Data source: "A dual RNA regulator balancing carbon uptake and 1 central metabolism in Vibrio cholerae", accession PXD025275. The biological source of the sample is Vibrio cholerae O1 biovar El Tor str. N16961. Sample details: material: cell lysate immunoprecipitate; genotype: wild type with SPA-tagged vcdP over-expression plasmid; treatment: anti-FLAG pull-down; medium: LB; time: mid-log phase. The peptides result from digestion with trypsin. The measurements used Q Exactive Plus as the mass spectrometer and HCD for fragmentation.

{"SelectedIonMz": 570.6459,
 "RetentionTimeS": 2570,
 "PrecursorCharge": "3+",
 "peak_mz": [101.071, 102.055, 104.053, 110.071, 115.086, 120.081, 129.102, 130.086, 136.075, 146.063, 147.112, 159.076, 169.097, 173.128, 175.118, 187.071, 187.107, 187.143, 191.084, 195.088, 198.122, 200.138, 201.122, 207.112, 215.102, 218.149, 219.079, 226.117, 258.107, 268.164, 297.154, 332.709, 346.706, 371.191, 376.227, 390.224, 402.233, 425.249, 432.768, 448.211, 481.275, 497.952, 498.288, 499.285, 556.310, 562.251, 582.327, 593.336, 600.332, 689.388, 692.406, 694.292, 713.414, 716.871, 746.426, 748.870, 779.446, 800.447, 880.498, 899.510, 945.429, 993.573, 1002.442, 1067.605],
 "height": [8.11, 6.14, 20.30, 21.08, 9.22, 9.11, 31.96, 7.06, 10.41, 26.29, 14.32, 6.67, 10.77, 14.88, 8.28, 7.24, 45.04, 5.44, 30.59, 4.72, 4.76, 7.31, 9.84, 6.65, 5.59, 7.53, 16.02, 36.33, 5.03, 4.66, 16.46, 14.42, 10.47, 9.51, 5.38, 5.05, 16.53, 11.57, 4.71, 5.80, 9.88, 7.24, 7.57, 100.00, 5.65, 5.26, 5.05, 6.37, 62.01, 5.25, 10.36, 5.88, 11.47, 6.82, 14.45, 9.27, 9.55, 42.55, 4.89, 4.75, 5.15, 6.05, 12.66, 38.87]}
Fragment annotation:
y1 +K 147.112
y2 +A 218.149
y4 +PS 402.233
y5 +P 499.285
y6 +T 600.332
y7 +I 713.414
y8 +S 800.447
y9 +V 899.510
y11 +PA 1067.605
y15++ 746.426
y15+++ 497.952
b2 +MS 219.079
y1-H2O 129.102
y1-NH3 130.086
y2-H2O 200.138
y2-NH3 201.122
y5-H2O 481.275
y6-H2O 582.327
y14-NH3++ 689.388
a2 191.084
internal SA 159.076
internal PA 169.097
internal VS 187.107
internal PQ-CO 198.122
internal PQ 226.117
internal PAV 268.164
internal PQA 297.154
internal PQAK 425.249
internal PQAKPA 593.336
imm Q 101.071
imm M 104.053
y15+++ isotope 498.288
ID: MSPQAKPAVSITPPSAK
Reliability: firm
Not ruled out: -
Mass error: -1.4 ppm
Matched intensity: 69%
Cleavages seen: 10 of 16
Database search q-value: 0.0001
Protein match: DamX-related protein (VC_A0573, Q9KM16)
Protein positions: 80-96
Species: Vibrio cholerae
Measured neutral mass: 1708.916 Da
Stretches of unproven order: M1-S2, P3-K6, P7-A8, P14-S15